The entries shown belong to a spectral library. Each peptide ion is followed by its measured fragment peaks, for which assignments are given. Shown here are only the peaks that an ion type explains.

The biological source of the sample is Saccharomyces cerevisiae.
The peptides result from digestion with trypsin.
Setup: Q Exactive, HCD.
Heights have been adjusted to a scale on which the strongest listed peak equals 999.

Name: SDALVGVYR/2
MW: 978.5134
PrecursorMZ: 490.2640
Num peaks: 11
72.081 334 immonium V
86.097 837 immonium L/I
136.076 474 immonium Y
175.071 115 a2
175.119 295 y1
203.066 654 b2
274.104 899 b3
494.271 788 y4
593.339 999 y5
706.422 261 y6
777.454 115 y7
Est. probability: 0.99